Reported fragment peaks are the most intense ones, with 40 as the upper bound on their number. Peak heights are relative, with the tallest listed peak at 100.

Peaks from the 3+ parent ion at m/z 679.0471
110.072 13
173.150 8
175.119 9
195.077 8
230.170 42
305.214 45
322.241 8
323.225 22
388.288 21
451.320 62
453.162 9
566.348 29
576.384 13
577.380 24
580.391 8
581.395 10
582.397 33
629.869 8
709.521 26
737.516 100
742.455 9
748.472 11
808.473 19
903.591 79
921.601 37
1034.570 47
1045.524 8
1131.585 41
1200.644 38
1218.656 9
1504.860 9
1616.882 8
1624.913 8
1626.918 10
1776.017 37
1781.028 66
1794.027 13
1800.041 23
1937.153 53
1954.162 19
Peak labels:
451.320  y1
566.348  y2
808.473  y4
1034.570  y6
737.516  b1
1200.644  y8-H3PO4
903.591  b3-H3PO4
629.869  b6-H3PO4^2
709.521  a1
305.214  tag ion
ID: [TMTpro]-K[TMTpro]PS[Phospho]PEELDK[TMTpro] (confidence 99%)
Formula: C69[13C]21H151N14[15N]6O29P
Error: -1.2 ppm
Matched intensity: 43%
Bonds covered: 5 of 8
Organism: Homo sapiens
Precursor neutral mass: 2034.119 Da
Order not fixed by the main ion series: P2-S3, P4-E5, E6-L7

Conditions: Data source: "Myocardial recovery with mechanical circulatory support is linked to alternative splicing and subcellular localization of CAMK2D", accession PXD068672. Taxon: Homo sapiens. Sample conditions: material: left ventricular myocardium. Protease used: trypsin. Spectrometer: Q Exactive HF-X. Fragments with a clear isotope pattern were recalculated as singly charged ions.